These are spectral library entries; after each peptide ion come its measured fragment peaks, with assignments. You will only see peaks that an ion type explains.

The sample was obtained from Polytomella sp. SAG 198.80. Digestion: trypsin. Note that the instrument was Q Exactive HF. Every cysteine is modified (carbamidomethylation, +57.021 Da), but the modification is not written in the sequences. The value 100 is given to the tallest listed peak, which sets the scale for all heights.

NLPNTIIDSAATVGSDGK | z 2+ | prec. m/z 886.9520
> 200.1384 5 [a2],
> 204.1337 1 [y2],
> 212.1021 5 [internal PN],
> 228.1334 1 [b2],
> 295.1386 6 [internal PNT-H2O],
> 313.1490 13 [internal PNT],
> 319.1606 1 [y3],
> 325.1848 1 [b3],
> 406.1925 2 [y4],
> 426.2335 7 [internal LPNT],
> 445.2003 2 [y5-H2O],
> 463.2126 17 [y5],
> 523.2522 1 [b5-NH3],
> 539.3187 4 [internal PNTII],
> 544.2682 2 [y6-H2O],
> 562.2809 12 [y6],
> 636.3345 2 [b6-NH3],
> 654.3468 6 [internal PNTIID],
> 663.3275 17 [y7],
> 716.3472 2 [y8-H2O],
> 734.3637 16 [y8],
> 764.3790 9 [y16-H2O++],
> 773.3879 4 [y16++],
> 805.4009 10 [y9],
> 874.4230 2 [y10-H2O],
> 892.4332 30 [y10],
> 989.4471 5 [y11-H2O],
> 1007.4590 55 [y11],
> 1102.5280 11 [y12-H2O],
> 1120.5424 100 [y12],
> 1233.6252 30 [y13],
> 1334.6754 26 [y14],
> 1448.7117 12 [y15],
> 1545.7609 31 [y16]
Posterior probability: 99%

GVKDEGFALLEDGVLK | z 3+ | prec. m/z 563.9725
> 120.0808 20 [imm(F)],
> 129.1021 13 [a2],
> 147.1126 9 [y1],
> 260.1967 13 [y2],
> 416.2857 16 [y4],
> 531.3120 28 [y5],
> 642.3370 12 [y6-H2O],
> 657.3165 14 [b13-H2O++],
> 660.3516 61 [y6],
> 733.3547 29 [b7],
> 773.4355 100 [y7],
> 804.3907 62 [b8],
> 886.5204 24 [y8],
> 900.4495 60 [b9-NH3]
Posterior probability: 99%

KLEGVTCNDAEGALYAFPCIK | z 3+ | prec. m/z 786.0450
> 129.1016 5 [y1-H2O],
> 136.0749 8 [imm(Y)],
> 147.1120 4 [y1],
> 258.0872 10 [internal PC],
> 371.1727 10 [internal PCI],
> 371.2268 4 [b3],
> 420.2249 8 [y3],
> 491.1536 6 [internal TCND],
> 509.2340 9 [b9++],
> 517.2775 100 [y4],
> 527.3172 25 [b5],
> 628.3588 9 [b6],
> 637.7829 8 [b12++],
> 664.3474 44 [y5],
> 735.3781 70 [y6],
> 788.3885 16 [b7],
> 898.4426 100 [y7],
> 902.4337 13 [b8],
> 1011.5264 40 [y8],
> 1017.4611 52 [b9],
> 1088.4928 26 [b10],
> 1139.5759 23 [y10],
> 1217.5436 30 [b11],
> 1274.5691 21 [b12],
> 1345.5950 72 [b13]
Posterior probability: 99%